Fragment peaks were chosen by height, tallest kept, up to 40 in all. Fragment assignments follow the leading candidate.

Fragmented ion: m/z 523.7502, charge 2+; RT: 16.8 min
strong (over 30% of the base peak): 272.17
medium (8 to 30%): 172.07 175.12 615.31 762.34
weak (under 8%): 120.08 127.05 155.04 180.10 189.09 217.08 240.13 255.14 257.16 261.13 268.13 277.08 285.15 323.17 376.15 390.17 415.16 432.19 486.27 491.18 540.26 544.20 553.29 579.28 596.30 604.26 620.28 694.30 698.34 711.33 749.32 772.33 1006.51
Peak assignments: 175.12: y1 +R, 272.17: y2 +P, 486.27: y4 +VD, 615.31: y5 +E, 762.34: y6 +M(ox), 172.07: b2 +GN, 285.15: b3 +I, 432.19: b4 +M(ox), 255.14: y2-NH3, 698.34: y6-CH4SO, 155.04: b2-NH3, 268.13: b3-NH3, 415.16: b4-NH3, 544.20: b5-NH3, 596.30: b6-CH4SO, 711.33: b7-CH4SO, 257.16: a3, 261.13: int. IM(ox), 277.08: int. M(ox)E, 376.15: int. M(ox)EV, 390.17: int. IM(ox)E, 491.18: int. M(ox)EVD
Suggested sequence: GNIM(ox)EVDPR
Estimated probability: 99%
Runners-up: nothing close
Calculated monoisotopic mass: 1045.4862 Da
Matched intensity: 85%
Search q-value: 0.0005
Protein: Kinase (SS50377_18486, V6LCH9)
Species: Spironucleus salmonicida
Residues the ladder does not order: G1-N2, V6-D7

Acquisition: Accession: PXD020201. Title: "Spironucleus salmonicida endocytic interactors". Source organism: Spironucleus salmonicida. Recorded for this sample: extract: native anti-HA co-immunoprecipitation eluate. Proteolysis was carried out with trypsin. Acquisition instrument: Orbitrap Fusion Lumos.